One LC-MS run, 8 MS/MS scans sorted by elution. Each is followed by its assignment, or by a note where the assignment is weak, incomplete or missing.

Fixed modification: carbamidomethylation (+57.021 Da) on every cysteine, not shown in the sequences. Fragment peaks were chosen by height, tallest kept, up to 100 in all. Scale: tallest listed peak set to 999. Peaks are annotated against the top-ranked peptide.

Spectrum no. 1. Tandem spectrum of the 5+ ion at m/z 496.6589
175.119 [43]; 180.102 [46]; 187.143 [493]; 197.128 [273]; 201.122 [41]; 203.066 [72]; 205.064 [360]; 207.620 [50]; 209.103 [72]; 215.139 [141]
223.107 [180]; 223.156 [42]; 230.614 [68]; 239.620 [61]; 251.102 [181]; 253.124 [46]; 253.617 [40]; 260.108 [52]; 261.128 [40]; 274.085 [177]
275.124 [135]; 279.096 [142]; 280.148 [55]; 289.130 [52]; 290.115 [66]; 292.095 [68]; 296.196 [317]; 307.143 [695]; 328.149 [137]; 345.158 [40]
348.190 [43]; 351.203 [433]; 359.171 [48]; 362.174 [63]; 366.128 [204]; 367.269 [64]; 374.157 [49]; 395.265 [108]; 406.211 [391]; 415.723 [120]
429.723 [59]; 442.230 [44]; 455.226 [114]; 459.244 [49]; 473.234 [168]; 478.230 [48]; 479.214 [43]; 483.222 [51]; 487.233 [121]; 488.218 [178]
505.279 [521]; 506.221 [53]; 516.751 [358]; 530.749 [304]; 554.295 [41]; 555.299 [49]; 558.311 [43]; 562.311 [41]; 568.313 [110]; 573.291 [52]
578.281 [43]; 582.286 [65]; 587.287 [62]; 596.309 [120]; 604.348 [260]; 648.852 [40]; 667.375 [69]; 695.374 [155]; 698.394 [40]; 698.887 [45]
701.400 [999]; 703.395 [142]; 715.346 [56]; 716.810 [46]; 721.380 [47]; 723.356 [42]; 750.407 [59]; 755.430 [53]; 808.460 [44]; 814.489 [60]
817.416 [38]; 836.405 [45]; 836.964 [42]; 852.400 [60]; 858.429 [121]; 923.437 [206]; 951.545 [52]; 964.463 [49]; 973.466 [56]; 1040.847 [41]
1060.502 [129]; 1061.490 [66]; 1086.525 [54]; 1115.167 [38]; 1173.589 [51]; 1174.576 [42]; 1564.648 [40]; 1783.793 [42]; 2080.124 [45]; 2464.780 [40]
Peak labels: 701.400 = y6; 307.143 = y2; 505.279 = y4; 187.143 = a2; 351.203 = y6^2; 406.211 = y3; 205.064 = internal M[Oxidation]G; 296.196 = internal PVV; 197.128 = b2-H2O; 604.348 = y5; 366.128 = internal SDY; 251.102 = internal DY-CO; 488.218 = b5-H2O; 274.085 = internal M[Oxidation]GS-H2O; 279.096 = internal DY; 215.139 = b2; 275.124 = internal HH; 395.265 = internal PVVV; 209.103 = internal HA; 203.066 = internal SD; 292.095 = internal M[Oxidation]GS; 290.115 = y2-NH3; 362.174 = b3; 587.287 = b6-H2O; 814.489 = y7; 951.545 = y8; 260.108 = internal VC; 289.130 = y2-H2O; 483.222 = internal HHAH; 459.244 = internal HAHI; 555.299 = internal PVVVC; 442.230 = b5-CH4SO; 479.214 = internal SDYL; 648.852 = y11^2; 261.128 = internal IM[Oxidation]
Ranked matches:
1. TIM[Oxidation]GSVSDYLVHHAHIPVVVCK picked at isotope +1 (very strong, 99%)
Mods: oxidation on M3 | Elemental formula: C110H176N30O31S2 | Bonds covered: 10 of 21 | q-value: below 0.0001

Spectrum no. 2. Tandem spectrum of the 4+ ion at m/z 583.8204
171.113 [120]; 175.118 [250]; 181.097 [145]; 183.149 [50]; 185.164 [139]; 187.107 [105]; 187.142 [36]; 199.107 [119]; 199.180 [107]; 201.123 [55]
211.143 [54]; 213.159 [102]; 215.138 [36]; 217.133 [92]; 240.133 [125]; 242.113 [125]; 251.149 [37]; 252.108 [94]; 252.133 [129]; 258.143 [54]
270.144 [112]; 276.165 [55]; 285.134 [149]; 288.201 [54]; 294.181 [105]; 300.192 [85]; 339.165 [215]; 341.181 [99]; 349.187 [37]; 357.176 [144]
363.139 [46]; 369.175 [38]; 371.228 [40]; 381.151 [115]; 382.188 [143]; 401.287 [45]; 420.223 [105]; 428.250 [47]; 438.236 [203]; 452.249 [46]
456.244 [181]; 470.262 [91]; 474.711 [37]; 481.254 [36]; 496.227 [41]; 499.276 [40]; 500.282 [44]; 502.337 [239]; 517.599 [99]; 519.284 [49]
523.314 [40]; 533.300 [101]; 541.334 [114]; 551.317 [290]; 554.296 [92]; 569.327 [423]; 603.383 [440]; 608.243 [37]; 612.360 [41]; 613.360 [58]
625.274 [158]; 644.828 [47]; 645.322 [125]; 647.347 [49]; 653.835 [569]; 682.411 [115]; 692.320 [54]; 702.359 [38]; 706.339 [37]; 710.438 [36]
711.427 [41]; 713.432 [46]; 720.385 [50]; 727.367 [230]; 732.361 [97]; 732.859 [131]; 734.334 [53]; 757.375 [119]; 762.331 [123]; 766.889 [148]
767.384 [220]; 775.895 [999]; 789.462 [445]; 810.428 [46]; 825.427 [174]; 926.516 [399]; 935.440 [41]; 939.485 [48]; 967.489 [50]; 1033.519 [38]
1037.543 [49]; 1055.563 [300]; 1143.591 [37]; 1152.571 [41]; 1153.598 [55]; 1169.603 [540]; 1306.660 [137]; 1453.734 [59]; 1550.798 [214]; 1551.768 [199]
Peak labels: 775.895 = y12^2; 653.835 = y10^2; 1169.603 = y9; 789.462 = y6; 603.383 = y5; 569.327 = b6; 926.516 = y7; 1055.563 = y8; 551.317 = b6-H2O; 175.118 = y1; 502.337 = y4; 727.367 = y11^2; 767.384 = y12-NH3^2; 1550.798 = y12; 456.244 = internal PTASV; 825.427 = y13^2; 625.274 = internal PFHNE; 285.134 = internal FH; 766.889 = y12-H2O^2; 181.097 = internal PT-H2O; 357.176 = internal PTAS; 382.188 = internal PFH; 185.164 = internal VI-CO; 1306.660 = y10; 252.133 = internal PTA-H2O; 240.133 = internal ASV-H2O; 645.322 = y10-NH3^2; 762.331 = internal PFHNEH; 171.113 = internal PT-CO; 199.107 = internal PT; 381.151 = internal HNE; 682.411 = b7; 541.334 = a6; 270.144 = internal PTA; 187.107 = internal SV; 294.181 = b3-H2O; 213.159 = internal VI; 517.599 = y12^3; 252.108 = internal HN; 470.262 = b5; 300.192 = internal SVI; 1453.734 = y11; 211.143 = b2; 258.143 = internal ASV; 288.201 = y2; 183.149 = a2; 1037.543 = y8-H2O; 519.284 = y8-H2O^2; 644.828 = y10-H2O^2; 363.139 = internal HNE-H2O; 452.249 = b5-H2O; 401.287 = y3; 496.227 = internal PFHN; 1152.571 = y9-NH3; 371.228 = internal ASVI; 481.254 = internal VPFH; 187.142 = internal TL-CO; 215.138 = internal TL
Ranked matches:
1. LPTASVIVPFHNEHWTTLLR picked at isotope +1 (very strong, 99%)
Mods: none | Elemental formula: C109H167N29O28 | Bonds covered: 16 of 19 | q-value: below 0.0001

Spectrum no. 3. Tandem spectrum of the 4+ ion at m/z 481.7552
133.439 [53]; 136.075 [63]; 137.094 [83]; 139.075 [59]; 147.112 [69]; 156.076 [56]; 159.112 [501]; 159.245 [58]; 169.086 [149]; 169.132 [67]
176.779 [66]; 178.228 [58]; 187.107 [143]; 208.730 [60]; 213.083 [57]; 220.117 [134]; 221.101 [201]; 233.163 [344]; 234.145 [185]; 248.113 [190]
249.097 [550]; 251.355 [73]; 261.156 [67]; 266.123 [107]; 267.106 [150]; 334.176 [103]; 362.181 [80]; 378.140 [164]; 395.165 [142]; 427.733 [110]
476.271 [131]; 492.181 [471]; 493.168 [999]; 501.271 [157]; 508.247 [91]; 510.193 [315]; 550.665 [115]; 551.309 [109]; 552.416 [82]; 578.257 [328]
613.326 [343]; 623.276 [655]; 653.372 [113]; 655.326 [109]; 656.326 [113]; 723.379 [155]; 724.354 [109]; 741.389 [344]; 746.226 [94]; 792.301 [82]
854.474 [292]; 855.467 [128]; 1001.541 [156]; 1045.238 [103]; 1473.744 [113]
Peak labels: 493.168 = b4-NH3; 623.276 = b5; 249.097 = b2-NH3; 159.112 = internal SV-CO; 492.181 = b4-H2O; 741.389 = y6; 613.326 = y5; 510.193 = b4; 854.474 = y7; 248.113 = b2-H2O; 234.145 = y2; 378.140 = b3-NH3; 501.271 = y8^2; 1001.541 = y8; 723.379 = y6-H2O; 267.106 = internal HE; 187.107 = internal SV; 395.165 = b3; 476.271 = y4; 427.733 = y7^2; 724.354 = y6-NH3; 266.123 = b2; 334.176 = internal SVF; 508.247 = internal IQHE; 147.112 = y1
Ranked matches:
1. QHEDLISVFIQHEISK picked at isotope +1 (very strong, 99%)
Mods: none | Elemental formula: C86H135N23O27 | Bonds covered: 11 of 15 | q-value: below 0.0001

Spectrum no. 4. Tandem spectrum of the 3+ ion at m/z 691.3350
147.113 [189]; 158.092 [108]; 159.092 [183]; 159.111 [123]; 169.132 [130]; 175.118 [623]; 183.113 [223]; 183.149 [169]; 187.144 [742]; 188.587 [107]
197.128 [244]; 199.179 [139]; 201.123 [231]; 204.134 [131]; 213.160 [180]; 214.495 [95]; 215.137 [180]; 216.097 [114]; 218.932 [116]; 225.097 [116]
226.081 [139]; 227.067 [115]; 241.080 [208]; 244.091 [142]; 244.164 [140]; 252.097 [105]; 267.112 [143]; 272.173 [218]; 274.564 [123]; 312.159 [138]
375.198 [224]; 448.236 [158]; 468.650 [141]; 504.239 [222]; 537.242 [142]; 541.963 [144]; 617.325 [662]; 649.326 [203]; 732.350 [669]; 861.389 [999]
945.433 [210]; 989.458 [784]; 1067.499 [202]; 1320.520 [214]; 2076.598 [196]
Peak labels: 861.389 = y7; 989.458 = y8; 732.350 = y6; 617.325 = y5; 175.118 = y1; 201.123 = a2; 375.198 = y3; 504.239 = y4; 158.092 = y1-NH3
Ranked matches:
1. EVQNQIQELQEDLEAER picked at isotope +1 (moderate, 75%)
2. EVQN[Deamidated]QIQELQEDLEAER (very weak, 10%)

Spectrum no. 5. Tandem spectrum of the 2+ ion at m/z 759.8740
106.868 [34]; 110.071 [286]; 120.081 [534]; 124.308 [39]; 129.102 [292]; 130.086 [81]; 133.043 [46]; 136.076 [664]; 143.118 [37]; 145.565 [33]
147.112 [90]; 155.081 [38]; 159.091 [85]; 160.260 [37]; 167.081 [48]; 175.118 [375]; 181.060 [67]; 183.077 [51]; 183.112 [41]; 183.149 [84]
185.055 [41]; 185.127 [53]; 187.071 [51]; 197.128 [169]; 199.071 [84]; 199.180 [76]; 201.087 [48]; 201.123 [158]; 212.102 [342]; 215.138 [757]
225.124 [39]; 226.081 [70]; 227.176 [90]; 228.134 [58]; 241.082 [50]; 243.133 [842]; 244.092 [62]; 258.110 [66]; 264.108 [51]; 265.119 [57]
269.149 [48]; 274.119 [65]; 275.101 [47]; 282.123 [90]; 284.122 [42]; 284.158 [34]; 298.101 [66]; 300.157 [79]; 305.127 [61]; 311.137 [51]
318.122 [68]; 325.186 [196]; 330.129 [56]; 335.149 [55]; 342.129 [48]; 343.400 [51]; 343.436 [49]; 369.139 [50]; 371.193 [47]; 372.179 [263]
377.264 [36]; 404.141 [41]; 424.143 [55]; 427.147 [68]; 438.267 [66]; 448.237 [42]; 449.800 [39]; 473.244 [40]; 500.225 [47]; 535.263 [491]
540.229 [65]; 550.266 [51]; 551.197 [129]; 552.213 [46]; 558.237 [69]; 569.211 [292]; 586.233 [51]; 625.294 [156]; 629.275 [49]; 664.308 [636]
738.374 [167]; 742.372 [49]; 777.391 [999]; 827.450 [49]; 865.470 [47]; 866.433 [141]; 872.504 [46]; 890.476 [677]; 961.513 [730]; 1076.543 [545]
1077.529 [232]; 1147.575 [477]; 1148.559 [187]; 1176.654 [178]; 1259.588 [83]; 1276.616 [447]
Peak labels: no assignments
Ranked matches: unidentified

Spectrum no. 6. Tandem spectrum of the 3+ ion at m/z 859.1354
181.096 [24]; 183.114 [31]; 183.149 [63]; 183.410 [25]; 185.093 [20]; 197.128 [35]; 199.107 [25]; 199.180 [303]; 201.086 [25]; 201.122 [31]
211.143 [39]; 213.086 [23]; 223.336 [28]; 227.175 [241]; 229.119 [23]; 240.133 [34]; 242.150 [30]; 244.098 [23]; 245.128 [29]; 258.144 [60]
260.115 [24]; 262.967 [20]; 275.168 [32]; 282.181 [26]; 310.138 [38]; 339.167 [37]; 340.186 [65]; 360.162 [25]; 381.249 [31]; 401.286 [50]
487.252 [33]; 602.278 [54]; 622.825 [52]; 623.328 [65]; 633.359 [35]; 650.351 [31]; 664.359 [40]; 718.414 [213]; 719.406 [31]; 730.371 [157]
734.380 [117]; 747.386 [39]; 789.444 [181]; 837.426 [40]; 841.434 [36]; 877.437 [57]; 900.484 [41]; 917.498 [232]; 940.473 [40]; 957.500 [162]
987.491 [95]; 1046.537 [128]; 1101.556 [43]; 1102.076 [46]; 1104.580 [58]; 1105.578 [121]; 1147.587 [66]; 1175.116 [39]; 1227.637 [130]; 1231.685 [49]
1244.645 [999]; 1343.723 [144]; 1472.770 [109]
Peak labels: 1244.645 = y11; 199.180 = a2; 227.175 = b2; 917.498 = y8; 718.414 = y6; 789.444 = y7; 957.500 = b8-H2O; 730.371 = internal PLEFDK; 1343.723 = y12; 1227.637 = y11-NH3; 1046.537 = y9; 734.380 = y19^3; 987.491 = y17-NH3^2; 1147.587 = y10; 340.186 = internal PLE; 623.328 = y11^2 iso1; 183.149 = internal PL-CO; 602.278 = internal PLEFD; 622.825 = y11^2; 401.286 = y3; 1231.685 = b10; 900.484 = y8-NH3; 211.143 = internal PL; 197.128 = internal VP; 487.252 = internal FPLE; 245.128 = internal FP; 199.107 = internal PT; 181.096 = internal PT-H2O
Ranked matches:
1. IIFPLEFDKQVPTEQATSELLR picked at isotope +1 (strong, 85%)
2. IIFPLEFDKQ[Deamidated]VPTEQATSELLR (very weak, 5%)
Mods: none | Elemental formula: C118H188N28O36 | Bonds covered: 10 of 21 | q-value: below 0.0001

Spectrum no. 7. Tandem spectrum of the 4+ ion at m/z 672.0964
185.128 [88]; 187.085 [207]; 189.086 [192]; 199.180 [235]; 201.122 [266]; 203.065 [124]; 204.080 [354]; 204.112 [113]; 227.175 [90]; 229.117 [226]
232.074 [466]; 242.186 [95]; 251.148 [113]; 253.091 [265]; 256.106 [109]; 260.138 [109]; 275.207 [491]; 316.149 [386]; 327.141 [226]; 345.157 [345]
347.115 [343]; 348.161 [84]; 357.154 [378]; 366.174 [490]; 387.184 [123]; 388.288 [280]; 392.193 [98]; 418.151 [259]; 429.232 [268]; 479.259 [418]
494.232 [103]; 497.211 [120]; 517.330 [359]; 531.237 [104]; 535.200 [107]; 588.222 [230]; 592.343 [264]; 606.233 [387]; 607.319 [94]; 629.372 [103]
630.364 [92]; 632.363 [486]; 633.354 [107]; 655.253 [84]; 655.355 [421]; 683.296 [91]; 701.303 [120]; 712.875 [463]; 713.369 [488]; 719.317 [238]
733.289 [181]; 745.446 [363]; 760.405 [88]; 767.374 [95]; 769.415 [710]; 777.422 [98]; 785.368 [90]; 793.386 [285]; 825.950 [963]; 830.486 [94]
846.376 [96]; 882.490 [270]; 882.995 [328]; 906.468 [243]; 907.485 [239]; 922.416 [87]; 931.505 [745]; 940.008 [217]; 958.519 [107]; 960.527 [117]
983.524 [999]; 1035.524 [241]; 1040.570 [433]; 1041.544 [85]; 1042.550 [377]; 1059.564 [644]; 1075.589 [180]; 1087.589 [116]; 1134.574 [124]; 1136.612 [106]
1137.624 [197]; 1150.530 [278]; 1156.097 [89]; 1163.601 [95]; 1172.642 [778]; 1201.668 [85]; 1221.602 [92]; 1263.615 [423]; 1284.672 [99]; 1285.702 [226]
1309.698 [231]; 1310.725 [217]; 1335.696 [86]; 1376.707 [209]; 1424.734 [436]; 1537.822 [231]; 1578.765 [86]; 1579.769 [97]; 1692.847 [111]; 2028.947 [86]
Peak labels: 983.524 = y17^2; 825.950 = y14^2; 1172.642 = y10; 931.505 = y8; 769.415 = y13^2; 1059.564 = y9; 275.207 = y2; 366.174 = internal IDH; 632.363 = y5; 232.074 = internal CA; 712.875 = y12^2; 1424.734 = y12; 655.355 = y11^2; 479.259 = internal LIDH; 606.233 = b5; 316.149 = internal ISD; 357.154 = b3-H2O; 1042.550 = y9-NH3; 745.446 = y6; 517.330 = y4; 204.080 = internal CA-CO; 345.157 = internal CAI; 347.115 = internal WC; 882.995 = y15^2 iso1; 388.288 = y3; 882.490 = y15^2; 429.232 = y7-NH3^2; 201.122 = internal IS; 253.091 = internal DH; 418.151 = internal WCA; 719.317 = b6; 199.180 = internal IL-CO; 1309.698 = y11; 1537.822 = y13; 588.222 = b5-H2O; 229.117 = internal DI; 940.008 = y16^2; 189.086 = b2; 1075.589 = y19^2; 203.065 = internal SD; 387.184 = internal AISD; 701.303 = b6-H2O; 251.148 = internal HL; 535.200 = b4; 531.237 = internal WCAI; 494.232 = internal DHLQ; 242.186 = internal IK; 227.175 = internal IL; 760.405 = y13-H2O^2; 185.128 = internal AI; 1041.544 = y9-H2O
Ranked matches:
1. STWCAISDILIDHLQGEIDEIKK picked at isotope +1 (very strong, 99%)
Mods: only the fixed ones | Elemental formula: C118H190N30O39S | Bonds covered: 18 of 22 | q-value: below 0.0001

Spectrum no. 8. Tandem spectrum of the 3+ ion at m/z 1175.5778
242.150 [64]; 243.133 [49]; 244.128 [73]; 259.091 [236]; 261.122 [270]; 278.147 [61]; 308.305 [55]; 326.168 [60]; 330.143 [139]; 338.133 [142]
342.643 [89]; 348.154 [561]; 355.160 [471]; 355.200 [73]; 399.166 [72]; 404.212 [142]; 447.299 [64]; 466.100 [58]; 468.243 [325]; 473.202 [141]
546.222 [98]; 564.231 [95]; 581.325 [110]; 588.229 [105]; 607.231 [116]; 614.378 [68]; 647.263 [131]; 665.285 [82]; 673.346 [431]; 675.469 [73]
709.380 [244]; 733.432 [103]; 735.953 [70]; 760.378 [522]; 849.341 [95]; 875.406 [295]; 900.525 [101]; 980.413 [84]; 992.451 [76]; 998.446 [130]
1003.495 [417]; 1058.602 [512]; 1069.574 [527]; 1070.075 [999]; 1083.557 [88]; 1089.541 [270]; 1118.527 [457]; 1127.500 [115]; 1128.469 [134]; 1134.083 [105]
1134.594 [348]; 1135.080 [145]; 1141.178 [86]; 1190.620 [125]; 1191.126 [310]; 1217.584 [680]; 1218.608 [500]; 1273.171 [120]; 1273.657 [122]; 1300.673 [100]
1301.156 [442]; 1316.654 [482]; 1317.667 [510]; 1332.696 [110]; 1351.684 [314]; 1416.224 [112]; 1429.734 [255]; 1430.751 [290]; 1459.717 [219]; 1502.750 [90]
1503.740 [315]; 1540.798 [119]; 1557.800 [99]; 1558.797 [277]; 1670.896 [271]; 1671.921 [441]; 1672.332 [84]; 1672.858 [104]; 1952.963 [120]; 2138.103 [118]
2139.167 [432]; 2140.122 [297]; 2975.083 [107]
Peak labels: 1070.075 = y20^2 iso1; 1217.584 = y12; 348.154 = internal PYS; 1069.574 = y20^2; 760.378 = y8; 1317.667 = y13 iso1; 1316.654 = y13; 355.160 = internal PEQ; 1118.527 = y11; 673.346 = y7; 1003.495 = y10; 1134.594 = y21^2 iso1; 468.243 = internal PEQI; 1191.126 = y22^2 iso1; 875.406 = y9; 1558.797 = y15 iso1; 1670.896 = y16; 1429.734 = y14; 709.380 = internal PEQILQ; 259.091 = b2; 338.133 = b3-H2O; 404.212 = y4; 330.143 = internal PYS-H2O; 1190.620 = y22^2; 1540.798 = y15-NH3; 2138.103 = y20; 581.325 = internal PEQIL; 588.229 = b5-H2O; 1134.083 = y21^2; 1300.673 = y24^2; 1557.800 = y15; 1502.750 = y28^2
Ranked matches:
1. EEPYSSETGYLEPEQILQLVVDKDSPTAGEAK picked at isotope +2 (strong, 95%)
Mods: none | Elemental formula: C154H240N36O58 | Bonds covered: 17 of 31 | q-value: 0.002

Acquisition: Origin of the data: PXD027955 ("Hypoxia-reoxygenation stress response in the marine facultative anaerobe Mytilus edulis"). The sample was sourced from Mytilus edulis. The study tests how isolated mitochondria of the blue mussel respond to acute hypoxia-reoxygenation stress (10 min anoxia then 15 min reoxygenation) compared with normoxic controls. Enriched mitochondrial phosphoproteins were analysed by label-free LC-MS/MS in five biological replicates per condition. Experimental condition: material: digestive gland mitochondria; extract: phosphoprotein enrichment; treatment: normoxic control. The digesting enzyme was trypsin. These spectra were measured on Q Exactive.